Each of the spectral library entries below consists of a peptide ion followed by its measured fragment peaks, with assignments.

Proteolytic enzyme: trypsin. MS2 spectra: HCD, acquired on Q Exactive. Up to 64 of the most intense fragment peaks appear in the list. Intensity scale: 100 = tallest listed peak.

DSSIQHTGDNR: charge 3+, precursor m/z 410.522
1) 101.071|14.3 = Imm-Q
2) 102.055|3.8
3) 110.071|44.1 = Imm-H
4) 112.040|4.8
5) 112.087|4.3 = Imm-R-NH3
6) 115.050|15.2
7) 129.065|5.0
8) 129.101|10.8
9) 130.049|43.4
10) 130.086|8.8
11) 139.050|5.6
12) 141.066|4.7 = internal TG-H2O
13) 147.112|10.5
14) 148.903|3.7
15) 155.117|9.9
16) 157.060|16.9
17) 158.046|3.6
18) 158.092|8.6 = y1-NH3
19) 159.076|10.9 = internal TG
20) 173.127|48.9 = internal SI-CO
21) 175.071|78.6 = a2
22) 175.118|19.4 = y1
23) 185.055|12.9 = b2-H2O
24) 187.071|6.4
25) 194.092|4.0
26) 201.122|13.6 = internal SI
27) 203.065|14.6 = b2
28) 204.134|7.3
29) 208.072|5.1
30) 220.118|8.9
31) 221.102|13.6
32) 248.114|6.6
33) 249.097|22.7
34) 254.076|4.7
35) 258.624|3.8
36) 272.088|5.6 = b3-H2O
37) 272.133|18.4 = y2-NH3
38) 289.160|100.0 = y2
39) 341.155|22.1 = y6-H2O^2+
40) 347.915|4.4
41) 350.158|14.8 = y6^2+
42) 354.167|4.3
43) 393.192|4.1
44) 396.177|11.9
45) 396.671|16.1
46) 404.187|5.5 = y3
47) 405.185|28.3 = y7-H2O^2+
48) 405.679|22.3 = y7-NH3^2+
49) 414.191|5.4 = y7^2+
50) 433.242|4.8
51) 461.208|24.7 = y4
52) 504.179|6.4
53) 521.203|5.6
54) 534.239|11.0
55) 547.305|5.5
56) 562.255|37.7 = y5
57) 633.313|7.3
58) 681.303|6.7 = y6-H2O
59) 699.308|25.3 = y6
60) 810.339|8.4 = y7-NH3
61) 827.364|9.8 = y7
62) 905.346|5.3
63) 1119.546|4.0
64) 1144.400|6.0
Confidence in the match: firm